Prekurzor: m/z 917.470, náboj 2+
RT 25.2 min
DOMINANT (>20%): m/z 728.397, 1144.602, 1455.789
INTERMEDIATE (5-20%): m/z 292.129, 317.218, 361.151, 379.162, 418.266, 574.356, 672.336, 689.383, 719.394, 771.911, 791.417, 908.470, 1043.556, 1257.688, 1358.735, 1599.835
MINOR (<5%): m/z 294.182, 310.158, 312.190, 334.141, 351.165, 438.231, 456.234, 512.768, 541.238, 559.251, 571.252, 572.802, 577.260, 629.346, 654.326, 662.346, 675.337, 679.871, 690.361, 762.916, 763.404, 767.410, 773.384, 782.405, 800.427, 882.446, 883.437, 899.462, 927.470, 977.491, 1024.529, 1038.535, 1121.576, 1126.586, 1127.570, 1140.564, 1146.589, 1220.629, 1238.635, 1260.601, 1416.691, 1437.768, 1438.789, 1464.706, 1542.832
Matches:
1. SFGSPTITK(+226.08)DGVTVAK	90%
Formula: C81H132N20O26S
Theoretical neutral mass: 1832.9342 Da
Matched intensity: 86%
Matched peaks: 317.218 -> y3; 418.266 -> y4; 574.356 -> y6; 689.383 -> y7; 1043.556 -> y8; 1144.602 -> y9; 572.802 -> y9 2+; 1257.688 -> y10; 629.346 -> y10 2+; 1358.735 -> y11; 679.871 -> y11 2+; 1455.789 -> y12; 728.397 -> y12 2+; 1542.832 -> y13; 771.911 -> y13 2+; 1599.835 -> y14; 800.427 -> y14 2+; 292.129 -> b3; 379.162 -> b4; 577.260 -> b6; 1260.601 -> b10; 1416.691 -> b12; 1126.586 -> y9-H2O; 1437.768 -> y12-H2O; 719.394 -> y12-H2O 2+; 763.404 -> y13-NH3 2+; 791.417 -> y14-H2O 2+; 361.151 -> b4-H2O; 559.251 -> b6-H2O; 672.336 -> b7-H2O; 773.384 -> b8-H2O; 351.165 -> a4; 908.470 -> precursor-H2O 2+; 294.182 -> int. PTI-H2O; 312.190 -> int. PTI; 571.252 -> int. TK(+226.08)D; 767.410 -> int. PTITK(+226.08)

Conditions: Organism of origin: Myxococcus xanthus. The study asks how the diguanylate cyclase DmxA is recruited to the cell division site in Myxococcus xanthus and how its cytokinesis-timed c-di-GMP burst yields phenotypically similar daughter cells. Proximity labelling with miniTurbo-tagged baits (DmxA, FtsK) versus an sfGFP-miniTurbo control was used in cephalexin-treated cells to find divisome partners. The sample: material: cells; treatment: biotin 100 µM and cephalexin 35 µg/ml; time: 4 h; medium: 1% CTT liquid medium; extract: streptavidin enrichment of biotinylated proteins, on-bead tryptic digest. The digesting enzyme was trypsin. Fragmentation by HCD; spectra measured on Orbitrap Exploris 480.